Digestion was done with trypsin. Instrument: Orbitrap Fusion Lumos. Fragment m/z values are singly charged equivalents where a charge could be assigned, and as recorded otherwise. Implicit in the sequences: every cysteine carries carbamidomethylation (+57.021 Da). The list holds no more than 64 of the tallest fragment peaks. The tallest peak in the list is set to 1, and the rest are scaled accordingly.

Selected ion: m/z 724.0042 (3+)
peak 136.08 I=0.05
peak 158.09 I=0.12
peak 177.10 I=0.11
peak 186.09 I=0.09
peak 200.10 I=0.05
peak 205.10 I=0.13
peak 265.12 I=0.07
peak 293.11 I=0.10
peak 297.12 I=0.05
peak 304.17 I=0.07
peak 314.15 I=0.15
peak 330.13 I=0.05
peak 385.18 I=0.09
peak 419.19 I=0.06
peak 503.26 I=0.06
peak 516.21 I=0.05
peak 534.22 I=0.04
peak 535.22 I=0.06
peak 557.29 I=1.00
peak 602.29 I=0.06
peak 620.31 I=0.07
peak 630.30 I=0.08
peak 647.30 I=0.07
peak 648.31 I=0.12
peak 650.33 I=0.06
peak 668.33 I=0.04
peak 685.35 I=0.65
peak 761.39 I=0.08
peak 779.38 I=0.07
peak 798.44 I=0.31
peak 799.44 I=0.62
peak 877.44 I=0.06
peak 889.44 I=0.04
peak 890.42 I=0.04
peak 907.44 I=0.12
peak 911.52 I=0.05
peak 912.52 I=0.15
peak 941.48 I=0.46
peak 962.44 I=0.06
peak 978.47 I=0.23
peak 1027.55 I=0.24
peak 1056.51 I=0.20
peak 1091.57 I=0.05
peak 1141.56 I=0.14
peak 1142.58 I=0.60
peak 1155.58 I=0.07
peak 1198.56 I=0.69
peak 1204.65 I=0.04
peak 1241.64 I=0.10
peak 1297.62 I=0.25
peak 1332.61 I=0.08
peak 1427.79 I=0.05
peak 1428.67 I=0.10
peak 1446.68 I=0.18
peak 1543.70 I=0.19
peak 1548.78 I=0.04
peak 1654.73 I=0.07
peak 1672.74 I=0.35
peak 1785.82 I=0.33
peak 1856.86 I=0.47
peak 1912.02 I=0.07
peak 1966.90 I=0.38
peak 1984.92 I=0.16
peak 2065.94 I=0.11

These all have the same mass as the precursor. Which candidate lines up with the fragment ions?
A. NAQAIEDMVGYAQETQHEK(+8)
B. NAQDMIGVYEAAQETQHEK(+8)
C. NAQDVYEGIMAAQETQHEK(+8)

A; NAQAIEDMVGYAQETQHEK(+8). b and y ions with a match: 15 for A, 8 for B and 8 for C.

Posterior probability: 0.99
Fragment assignments: 650.33 y5, 779.38 y6 +E, 907.44 y7 +Q, 978.47 y8 +A, 1198.56 y10 +GY, 1297.62 y11 +V, 1428.67 y12 +M, 1543.70 y13 +D, 1672.74 y14 +E, 1785.82 y15 +I, 1856.86 y16 +A, 1984.92 y17 +Q, 186.09 b2 +NA, 314.15 b3 +Q, 385.18 b4 +A, 1654.73 y14-H2O, 1966.90 y17-H2O, 297.12 b3-NH3, 158.09 a2, 136.08 immonium Y